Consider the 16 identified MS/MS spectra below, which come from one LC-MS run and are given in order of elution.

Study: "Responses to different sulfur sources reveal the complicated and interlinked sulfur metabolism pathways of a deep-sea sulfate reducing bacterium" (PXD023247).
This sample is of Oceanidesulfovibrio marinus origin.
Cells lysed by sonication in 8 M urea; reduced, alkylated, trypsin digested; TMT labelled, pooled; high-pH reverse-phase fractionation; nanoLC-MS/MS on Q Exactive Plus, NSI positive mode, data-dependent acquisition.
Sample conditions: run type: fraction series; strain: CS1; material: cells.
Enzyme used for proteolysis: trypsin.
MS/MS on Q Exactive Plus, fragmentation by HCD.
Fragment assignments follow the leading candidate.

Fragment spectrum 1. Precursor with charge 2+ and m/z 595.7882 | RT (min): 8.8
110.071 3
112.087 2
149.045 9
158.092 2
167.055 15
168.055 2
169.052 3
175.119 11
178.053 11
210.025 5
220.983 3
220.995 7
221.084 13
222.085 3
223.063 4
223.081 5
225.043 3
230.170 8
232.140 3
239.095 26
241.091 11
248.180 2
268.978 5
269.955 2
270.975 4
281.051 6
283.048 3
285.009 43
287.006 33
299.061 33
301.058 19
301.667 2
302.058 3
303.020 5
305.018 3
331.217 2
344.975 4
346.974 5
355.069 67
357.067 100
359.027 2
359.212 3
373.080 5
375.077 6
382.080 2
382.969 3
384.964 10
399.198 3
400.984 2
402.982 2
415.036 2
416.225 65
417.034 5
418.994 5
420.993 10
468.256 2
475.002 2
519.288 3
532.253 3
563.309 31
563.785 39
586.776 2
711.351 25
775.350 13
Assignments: 416.23 y4 | 563.79 precursor-64(2+) | 711.35 b5-64 | 775.35 b5 | 175.12 y1 | 230.17 whole tag | 359.21 b1 | 232.14 y2 | 399.20 y4-17 | 158.09 y1-17 | 112.09 imm(R-17) | 586.78 precursor-18(2+) | 331.22 a1
Top candidate: (tmt)-EGM(ox)PDPSGR
Match confidence: 0.90
Protein match: Translation initiation factor IF-2 (infB, A0A6P1ZGM7)
Position in protein: 287-295
Measured neutral mass: 1189.562 Da
Order taken from the database: G2-D5, P6-S7

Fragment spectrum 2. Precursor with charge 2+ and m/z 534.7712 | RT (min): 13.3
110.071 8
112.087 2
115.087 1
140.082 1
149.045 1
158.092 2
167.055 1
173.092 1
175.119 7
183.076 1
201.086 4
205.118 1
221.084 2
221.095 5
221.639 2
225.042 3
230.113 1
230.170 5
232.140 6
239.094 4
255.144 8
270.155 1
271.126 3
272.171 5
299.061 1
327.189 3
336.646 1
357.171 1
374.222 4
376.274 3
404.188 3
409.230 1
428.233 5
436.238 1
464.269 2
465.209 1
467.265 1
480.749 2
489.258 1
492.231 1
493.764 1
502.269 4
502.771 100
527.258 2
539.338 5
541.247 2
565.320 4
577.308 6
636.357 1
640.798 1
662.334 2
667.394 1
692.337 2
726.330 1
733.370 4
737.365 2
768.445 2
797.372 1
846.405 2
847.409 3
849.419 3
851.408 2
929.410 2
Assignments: 502.77 precursor-64(2+) | 255.14 y2-17 | 175.12 y1 | 577.31 y5 | 230.17 whole tag | 272.17 y2 | 428.23 b2-64 | 733.37 b5-64 | 158.09 y1-17 | 692.34 y6 | 112.09 imm(R-17) | 662.33 b4-64 | 726.33 b4 | 797.37 b5 | 492.23 b2
Top candidate: (tmt)-M(ox)DAYAPR
Match confidence: 0.90
Protein match: Fe-S-containing hydro-lyase (DQK91_19505, A0A6P1ZCN0)
Position in protein: 85-91
Measured neutral mass: 1067.528 Da
Order taken from the database: A3-Y4
Probably co-isolated: (tmt)-SFASDNNAGVHPR/3 at m/z 534.27, with 409.23 y3 | 464.27 b2 | 565.32 y5 | 636.36 y6 | 737.37 b5 | 851.41 b6

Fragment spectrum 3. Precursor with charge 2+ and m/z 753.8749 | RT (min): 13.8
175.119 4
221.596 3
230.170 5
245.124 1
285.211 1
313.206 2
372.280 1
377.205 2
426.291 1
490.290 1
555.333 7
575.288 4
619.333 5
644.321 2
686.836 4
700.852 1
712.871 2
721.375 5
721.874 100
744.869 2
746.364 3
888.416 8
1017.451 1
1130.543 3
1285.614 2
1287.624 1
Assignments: 721.87 precursor-64(2+) | 888.42 y9 | 555.33 b3-64 | 230.17 whole tag | 619.33 b3 | 175.12 y1 | 575.29 y6 | 1130.54 y11 | 377.21 b1 | 744.87 precursor-18(2+) | 426.29 b2-64 | 245.12 y2-17 | 1017.45 y10 | 490.29 b2
Top candidate: (tmt)-M(ox)LEPSEGNAASR
Match confidence: 0.90
Measured neutral mass: 1505.735 Da
Order taken from the database: P4-E6, G7-S11

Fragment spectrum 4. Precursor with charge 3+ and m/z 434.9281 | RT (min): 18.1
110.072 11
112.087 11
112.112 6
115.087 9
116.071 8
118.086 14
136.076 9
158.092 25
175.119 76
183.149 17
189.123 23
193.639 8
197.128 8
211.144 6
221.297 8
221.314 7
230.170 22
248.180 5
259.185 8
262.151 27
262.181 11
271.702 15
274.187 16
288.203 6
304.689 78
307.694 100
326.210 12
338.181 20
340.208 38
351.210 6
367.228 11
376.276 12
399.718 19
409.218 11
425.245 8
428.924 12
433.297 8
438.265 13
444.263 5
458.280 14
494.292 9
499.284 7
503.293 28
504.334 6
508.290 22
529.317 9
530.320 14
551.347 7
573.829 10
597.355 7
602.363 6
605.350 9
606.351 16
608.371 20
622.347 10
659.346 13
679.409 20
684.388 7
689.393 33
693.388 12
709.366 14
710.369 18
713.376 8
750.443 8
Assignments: 307.69 b3(2+) | 175.12 y1 | 689.39 y6 | 503.29 y4 | 158.09 y1-17 | 508.29 b7(2+) | 230.17 whole tag | 428.92 precursor-18(3+) | 112.09 imm(R-17) | 193.64 b1(2+) | 684.39 b4-17 | 597.36 b3-17 | 499.28 b7-18(2+) | 288.20 y2 | 351.21 b4(2+) | 602.36 y5 | 444.26 b6(2+)
Top candidate: (tmt)-RLDSVSQIR
Match confidence: 0.99
Protein match: Protein-glutamate methylesterase/protein-glutamine glutaminase (cheB, A0A6P1ZIT9)
Position in protein: 217-225
Measured neutral mass: 1301.762 Da
Order taken from the database: L2-D3

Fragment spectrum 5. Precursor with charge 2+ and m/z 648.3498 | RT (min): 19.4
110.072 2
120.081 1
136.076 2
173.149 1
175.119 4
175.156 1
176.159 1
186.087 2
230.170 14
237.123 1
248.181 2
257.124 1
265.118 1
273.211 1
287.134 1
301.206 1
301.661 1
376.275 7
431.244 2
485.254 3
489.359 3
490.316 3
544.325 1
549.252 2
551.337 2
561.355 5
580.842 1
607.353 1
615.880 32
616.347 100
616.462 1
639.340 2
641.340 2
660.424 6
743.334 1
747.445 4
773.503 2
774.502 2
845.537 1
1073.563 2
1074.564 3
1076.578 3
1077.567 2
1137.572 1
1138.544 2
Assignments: 616.35 precursor-64(2+) | 230.17 whole tag | 376.28 y1 | 747.45 y4 | 485.25 b3-64 | 489.36 y2 | 549.25 b3 | 639.34 precursor-18(2+)
Top candidate: (tmt)-GM(ox)DEELK(tmt)
Match confidence: 0.90
Protein match: Serine--tRNA ligase (serS, A0A6P1ZL60)
Position in protein: 85-91
Measured neutral mass: 1294.685 Da
Order taken from the database: G1-D3

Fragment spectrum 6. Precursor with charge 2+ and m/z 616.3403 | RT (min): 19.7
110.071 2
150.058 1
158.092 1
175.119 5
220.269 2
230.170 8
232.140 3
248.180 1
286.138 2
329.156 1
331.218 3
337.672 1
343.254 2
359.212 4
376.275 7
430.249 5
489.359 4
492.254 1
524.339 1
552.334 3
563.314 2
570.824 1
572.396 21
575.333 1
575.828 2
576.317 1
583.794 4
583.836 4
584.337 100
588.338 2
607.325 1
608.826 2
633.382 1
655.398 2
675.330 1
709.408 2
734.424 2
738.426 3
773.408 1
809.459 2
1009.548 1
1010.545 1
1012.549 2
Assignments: 584.34 precursor-64(2+) | 230.17 whole tag | 430.25 b2 | 175.12 y1 | 359.21 b1 | 232.14 y2 | 331.22 a1 | 738.43 y7-64 | 809.46 y8-64 | 709.41 b5-64 | 158.09 y1-17 | 329.16 y3-17 | 607.33 precursor-18(2+) | 773.41 b5
Top candidate: (tmt)-EAPM(ox)VINGR
Match confidence: 0.90
Protein match: Pyruvate:ferredoxin oxidoreductase (nifJ, A0ABX6NC80)
Position in protein: 353-361
Measured neutral mass: 1230.666 Da
Order taken from the database: P3-V5, I6-N7

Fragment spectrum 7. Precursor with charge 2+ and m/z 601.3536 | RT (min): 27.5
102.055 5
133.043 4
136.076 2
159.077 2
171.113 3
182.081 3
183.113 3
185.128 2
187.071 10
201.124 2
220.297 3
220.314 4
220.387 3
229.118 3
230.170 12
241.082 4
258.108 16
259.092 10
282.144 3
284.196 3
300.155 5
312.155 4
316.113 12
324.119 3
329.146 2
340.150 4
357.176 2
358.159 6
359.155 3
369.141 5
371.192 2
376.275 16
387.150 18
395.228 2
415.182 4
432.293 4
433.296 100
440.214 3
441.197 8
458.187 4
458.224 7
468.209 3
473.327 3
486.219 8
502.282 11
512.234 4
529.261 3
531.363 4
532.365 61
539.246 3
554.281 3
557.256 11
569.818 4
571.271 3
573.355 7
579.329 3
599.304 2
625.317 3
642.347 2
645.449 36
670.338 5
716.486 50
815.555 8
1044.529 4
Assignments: 387.15 b4 | 376.28 y1 | 230.17 whole tag | 316.11 b3 | 815.56 y6 | 102.06 a1 | 369.14 b4-18 | 458.19 b5 | 359.16 a4 | 571.27 b6
Top candidate: (ac)-SADAAIAAIK(tmt)
Match confidence: 0.90
Protein match: Molybdopterin synthase catalytic subunit (DQK91_15015, A0A6P1ZF45)
Position in protein: 2-11
Measured neutral mass: 1200.693 Da
Order taken from the database: S1-D3, A7-I9

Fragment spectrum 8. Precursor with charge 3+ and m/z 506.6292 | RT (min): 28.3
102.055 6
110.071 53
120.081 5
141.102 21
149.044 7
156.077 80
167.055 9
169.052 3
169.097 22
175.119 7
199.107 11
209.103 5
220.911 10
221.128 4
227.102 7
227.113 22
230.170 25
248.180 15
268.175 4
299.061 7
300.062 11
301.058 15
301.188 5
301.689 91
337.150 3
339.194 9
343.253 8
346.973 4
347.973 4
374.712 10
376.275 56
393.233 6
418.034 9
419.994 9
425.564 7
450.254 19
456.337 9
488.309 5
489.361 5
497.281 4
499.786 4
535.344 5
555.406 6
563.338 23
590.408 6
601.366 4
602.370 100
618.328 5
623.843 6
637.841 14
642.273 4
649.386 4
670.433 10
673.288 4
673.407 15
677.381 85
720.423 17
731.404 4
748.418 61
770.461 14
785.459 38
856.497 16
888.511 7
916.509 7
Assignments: 602.37 y3 | 301.69 y3(2+) | 677.38 b4 | 748.42 b5 | 376.28 y1 | 230.17 whole tag | 563.34 b3 | 169.10 int AP | 141.10 int AP-28 | 450.25 b2 | 720.42 a5 | 673.41 y4 | 770.46 y5 | 199.11 int PE-28 | 916.51 b7 | 227.10 int PE | 888.51 a7 | 102.06 imm(E) | 393.23 b1 | 535.34 a3 | 649.39 a4
Top candidate: (tmt)-YGINAPAPEK(tmt)
Match confidence: 0.99
Measured neutral mass: 1516.866 Da
Order taken from the database: P8-E9

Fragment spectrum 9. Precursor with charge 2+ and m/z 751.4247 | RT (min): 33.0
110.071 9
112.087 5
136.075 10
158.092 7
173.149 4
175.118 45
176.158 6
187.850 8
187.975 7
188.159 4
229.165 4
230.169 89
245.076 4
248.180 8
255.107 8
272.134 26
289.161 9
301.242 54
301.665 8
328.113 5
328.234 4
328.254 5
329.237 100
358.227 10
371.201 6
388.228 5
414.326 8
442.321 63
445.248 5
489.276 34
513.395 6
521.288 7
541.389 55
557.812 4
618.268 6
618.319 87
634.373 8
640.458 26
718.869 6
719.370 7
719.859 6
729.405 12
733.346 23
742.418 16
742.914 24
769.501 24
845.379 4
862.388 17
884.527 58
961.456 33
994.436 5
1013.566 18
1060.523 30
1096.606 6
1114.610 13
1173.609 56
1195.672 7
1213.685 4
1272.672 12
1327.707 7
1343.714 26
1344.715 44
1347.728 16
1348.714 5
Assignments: 329.24 b1 | 230.17 whole tag | 618.32 y5 | 442.32 b2 | 884.53 b6 | 1173.61 y10 | 541.39 b3 | 301.24 a1 | 175.12 y1 | 489.28 y4 | 961.46 y8 | 1060.52 y9 | 640.46 b4 | 272.13 y2-17 | 742.91 precursor-17(2+) | 769.50 b5 | 733.35 y6 | 1013.57 b7 | 862.39 y7 | 742.42 precursor-18(2+) | 1114.61 b8 | 289.16 y2 | 414.33 a2 | 158.09 y1-17 | 1195.67 b9-18 | 371.20 y3-17 | 1096.61 b8-18 | 513.40 a3 | 388.23 y3 | 112.09 imm(R-17) | 1213.69 b9 | 245.08 int ED
Top candidate: (tmt)-VLVVEDETVNR
Match confidence: 0.99
Measured neutral mass: 1500.835 Da
Order taken from the database: none

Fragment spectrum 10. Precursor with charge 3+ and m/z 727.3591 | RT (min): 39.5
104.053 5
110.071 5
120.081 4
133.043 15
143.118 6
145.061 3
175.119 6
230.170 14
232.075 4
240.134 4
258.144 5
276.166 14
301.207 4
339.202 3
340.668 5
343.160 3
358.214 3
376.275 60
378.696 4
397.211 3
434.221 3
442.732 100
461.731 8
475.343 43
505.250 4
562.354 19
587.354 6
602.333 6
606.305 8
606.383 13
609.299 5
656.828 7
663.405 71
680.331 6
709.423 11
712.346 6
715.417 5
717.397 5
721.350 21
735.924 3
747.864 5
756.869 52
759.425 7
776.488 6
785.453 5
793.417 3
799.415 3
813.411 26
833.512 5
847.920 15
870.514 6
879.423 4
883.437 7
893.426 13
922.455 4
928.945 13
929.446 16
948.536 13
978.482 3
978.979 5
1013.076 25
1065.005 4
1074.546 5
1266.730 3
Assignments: 376.28 y1 | 721.35 precursor-18(3+) | 562.35 y2 | 133.04 imm(C(cam)) | 230.17 whole tag | 709.42 y3 | 680.33 b4 | 104.05 imm(M) | 922.46 b6 | 120.08 imm(F) | 793.42 b5
Top candidate: (tmt)-VM(ox)GM(ox)LESC(cam)SSQFWK(tmt)
Match confidence: 0.90
Measured neutral mass: 2179.055 Da
Order taken from the database: V1-M4, S7-Q11

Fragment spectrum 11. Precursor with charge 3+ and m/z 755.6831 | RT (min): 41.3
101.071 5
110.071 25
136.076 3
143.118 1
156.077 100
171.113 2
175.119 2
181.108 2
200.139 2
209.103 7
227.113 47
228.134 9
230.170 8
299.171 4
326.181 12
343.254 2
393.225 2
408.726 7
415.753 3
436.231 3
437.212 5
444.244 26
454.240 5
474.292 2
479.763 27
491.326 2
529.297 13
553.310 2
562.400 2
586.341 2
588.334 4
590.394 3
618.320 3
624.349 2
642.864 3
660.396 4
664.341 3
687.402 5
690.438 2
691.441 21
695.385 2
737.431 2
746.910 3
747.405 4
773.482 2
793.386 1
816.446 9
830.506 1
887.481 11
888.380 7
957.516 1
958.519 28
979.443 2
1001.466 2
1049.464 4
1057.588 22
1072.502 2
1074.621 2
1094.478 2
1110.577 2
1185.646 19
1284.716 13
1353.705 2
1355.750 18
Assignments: 230.17 whole tag | 888.38 b5 | 664.34 y6 | 136.08 imm(Y) | 175.12 y1 | 979.44 y9 | 1094.48 y10 | 393.23 y3 | 1072.50 b7 | 1001.47 b6 | 793.39 y7
Top candidate: (tmt)-YGYC(cam)DIAVDGEEGVDAFR
Match confidence: 0.90
Protein match: Response regulator (DQK91_12700, A0A6P1ZI66)
Position in protein: 23-40
Measured neutral mass: 2264.027 Da
Order taken from the database: Y1-D5, G10-E11, G13-D15, A16-F17

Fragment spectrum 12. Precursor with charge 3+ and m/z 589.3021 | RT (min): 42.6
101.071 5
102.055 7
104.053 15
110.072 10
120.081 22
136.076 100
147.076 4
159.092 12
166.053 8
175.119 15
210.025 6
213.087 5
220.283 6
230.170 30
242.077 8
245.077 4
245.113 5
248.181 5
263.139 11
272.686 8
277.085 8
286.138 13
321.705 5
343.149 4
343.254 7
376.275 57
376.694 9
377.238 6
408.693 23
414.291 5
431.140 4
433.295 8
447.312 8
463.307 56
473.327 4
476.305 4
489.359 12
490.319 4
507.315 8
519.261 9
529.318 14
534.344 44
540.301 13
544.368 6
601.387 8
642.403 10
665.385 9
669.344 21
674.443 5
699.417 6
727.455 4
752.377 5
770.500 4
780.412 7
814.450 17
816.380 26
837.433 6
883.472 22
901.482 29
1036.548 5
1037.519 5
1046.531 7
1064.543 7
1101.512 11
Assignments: 136.08 imm(Y) | 376.28 y1 | 463.31 y2 | 534.34 y3 | 230.17 whole tag | 816.38 b4 | 120.08 imm(F) | 669.34 b3 | 104.05 imm(M) | 540.30 b2 | 286.14 int LGD | 1101.51 b7 | 665.39 y4 | 277.09 int EM(ox) | 102.06 imm(E) | 780.41 y5 | 377.24 b1 | 837.43 y6 | 752.38 b4-64 | 1037.52 b7-64
Top candidate: (tmt)-FYEM(ox)LGDMASK(tmt)
Match confidence: 0.99
Protein match: ATP synthase gamma chain (atpG, A0A6P1ZK43)
Position in protein: 49-59
Measured neutral mass: 1764.884 Da
Order taken from the database: none

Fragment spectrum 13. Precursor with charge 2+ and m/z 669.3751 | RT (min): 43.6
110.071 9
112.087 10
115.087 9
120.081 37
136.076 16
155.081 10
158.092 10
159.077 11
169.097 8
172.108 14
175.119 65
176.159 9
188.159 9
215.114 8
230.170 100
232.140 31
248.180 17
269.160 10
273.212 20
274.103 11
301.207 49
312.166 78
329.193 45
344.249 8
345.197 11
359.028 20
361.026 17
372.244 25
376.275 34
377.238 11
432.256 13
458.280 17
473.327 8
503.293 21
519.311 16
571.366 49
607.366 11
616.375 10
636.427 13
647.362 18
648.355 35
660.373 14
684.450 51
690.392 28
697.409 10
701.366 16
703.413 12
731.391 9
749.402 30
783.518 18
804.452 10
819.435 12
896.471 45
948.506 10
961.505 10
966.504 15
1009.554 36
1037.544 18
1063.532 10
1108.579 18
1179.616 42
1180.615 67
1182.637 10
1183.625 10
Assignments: 230.17 whole tag | 312.17 y3-17 | 175.12 y1 | 301.21 b1 | 329.19 y3 | 896.47 b6 | 120.08 imm(F) | 1009.55 b7 | 648.36 b4 | 232.14 y2 | 749.40 b5 | 690.39 y6 | 372.24 b2 | 273.21 a1 | 1037.54 y9 | 519.31 b3 | 966.50 y8 | 660.37 precursor-18(2+) | 819.44 y7 | 112.09 imm(R-17) | 155.08 int PG | 158.09 y1-17 | 731.39 b5-18 | 344.25 a2 | 215.11 y2-17
Top candidate: (tmt)-AAFETFLPGR
Match confidence: 0.99
Measured neutral mass: 1336.736 Da
Order taken from the database: none
Probably co-isolated: (tmt)-EVLIVSADGSTSLATVGR/3 at m/z 668.71, with 432.26 y4 | 458.28 b2 | 503.29 y5 | 571.37 b3 | 616.38 y6 | 684.45 b4 | 703.41 y7 | 783.52 b5 | 804.45 y8 | 948.51 y10 | 1063.53 y11

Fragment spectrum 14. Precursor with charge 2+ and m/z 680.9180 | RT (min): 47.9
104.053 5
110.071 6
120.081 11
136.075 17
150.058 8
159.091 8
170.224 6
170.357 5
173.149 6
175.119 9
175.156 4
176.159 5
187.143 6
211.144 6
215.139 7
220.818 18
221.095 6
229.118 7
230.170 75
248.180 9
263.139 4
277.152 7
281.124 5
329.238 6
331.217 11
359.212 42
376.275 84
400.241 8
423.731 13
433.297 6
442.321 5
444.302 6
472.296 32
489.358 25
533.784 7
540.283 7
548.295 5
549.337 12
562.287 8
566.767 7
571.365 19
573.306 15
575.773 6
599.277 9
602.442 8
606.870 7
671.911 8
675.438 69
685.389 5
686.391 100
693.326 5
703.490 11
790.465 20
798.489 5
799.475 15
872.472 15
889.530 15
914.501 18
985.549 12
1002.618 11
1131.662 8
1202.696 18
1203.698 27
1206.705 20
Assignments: 686.39 b4 | 376.28 y1 | 230.17 whole tag | 675.44 y3 | 359.21 b1 | 472.30 b2 | 489.36 y2 | 790.47 y4 | 571.37 b3 | 889.53 y5 | 872.47 b5 | 985.55 b6 | 1002.62 y6 | 331.22 a1 | 159.09 imm(W) | 671.91 precursor-18(2+) | 444.30 a2
Top candidate: (tmt)-EIVDWIK(tmt)
Match confidence: 0.99
Protein match: Electron transfer flavoprotein subunit beta (DQK91_00990, A0A6P1ZL71)
Position in protein: 260-266
Measured neutral mass: 1359.821 Da
Order taken from the database: none

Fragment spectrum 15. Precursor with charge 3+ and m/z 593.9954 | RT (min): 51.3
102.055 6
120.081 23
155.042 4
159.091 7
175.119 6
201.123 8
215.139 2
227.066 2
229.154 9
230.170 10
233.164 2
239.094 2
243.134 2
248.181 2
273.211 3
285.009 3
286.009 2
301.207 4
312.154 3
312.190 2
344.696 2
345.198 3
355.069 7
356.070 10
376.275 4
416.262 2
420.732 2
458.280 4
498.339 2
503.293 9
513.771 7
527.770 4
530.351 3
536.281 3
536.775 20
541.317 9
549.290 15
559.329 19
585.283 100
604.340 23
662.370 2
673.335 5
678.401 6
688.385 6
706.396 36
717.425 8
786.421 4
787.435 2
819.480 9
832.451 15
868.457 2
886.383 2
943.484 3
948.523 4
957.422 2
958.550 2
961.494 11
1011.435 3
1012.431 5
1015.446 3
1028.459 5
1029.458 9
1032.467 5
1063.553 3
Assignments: 706.40 b4 | 604.34 y5 | 120.08 imm(F) | 559.33 b3 | 832.45 y7 | 961.49 y8 | 230.17 whole tag | 503.29 y4 | 819.48 b5 | 541.32 b3-18 | 717.43 y6 | 688.39 b4-18 | 175.12 y1 | 678.40 a4 | 102.06 imm(E) | 458.28 b2 | 948.52 b6 | 1063.55 b7 | 943.48 y8-18 | 345.20 b1 | 416.26 y3
Top candidate: (tmt)-DLTFIEDLTSQIR
Match confidence: 0.99
Protein match: Outer membrane homotrimeric porin (DQK91_00960, A0A6P1ZL49)
Position in protein: 397-409
Measured neutral mass: 1778.964 Da
Order taken from the database: Q11-I12

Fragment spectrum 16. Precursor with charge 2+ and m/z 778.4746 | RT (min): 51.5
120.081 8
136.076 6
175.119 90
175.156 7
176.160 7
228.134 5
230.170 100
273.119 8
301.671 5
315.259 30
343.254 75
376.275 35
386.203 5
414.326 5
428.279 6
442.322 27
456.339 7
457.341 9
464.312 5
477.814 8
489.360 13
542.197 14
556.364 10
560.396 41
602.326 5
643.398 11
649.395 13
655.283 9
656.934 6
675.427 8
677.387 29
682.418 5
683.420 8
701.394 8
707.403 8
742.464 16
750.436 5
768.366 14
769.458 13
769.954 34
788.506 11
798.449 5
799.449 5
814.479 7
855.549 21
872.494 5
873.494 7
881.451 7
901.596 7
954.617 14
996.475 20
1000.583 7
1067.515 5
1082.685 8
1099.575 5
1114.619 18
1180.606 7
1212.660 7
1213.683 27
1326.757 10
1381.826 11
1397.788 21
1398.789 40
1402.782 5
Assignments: 230.17 whole tag | 175.12 y1 | 343.25 b1 | 769.95 precursor-17(2+) | 315.26 a1 | 442.32 b2 | 1213.68 y11 | 855.55 b6 | 1114.62 y10 | 742.46 b5 | 954.62 b7 | 1381.83 b11 | 643.40 b4 | 556.36 b3 | 1082.69 b8 | 273.12 y2-17 | 701.39 y6 | 814.48 y7 | 1000.58 y9 | 228.13 int VQ | 386.20 y3-17 | 414.33 a2 | 602.33 y5
Top candidate: (tmt)-LVNSVLVQALDR
Match confidence: 0.99
Protein match: General secretion pathway protein GspE (DQK91_08705, A0A6P1ZHJ6)
Position in protein: 209-220
Measured neutral mass: 1554.935 Da
Order taken from the database: A9-D11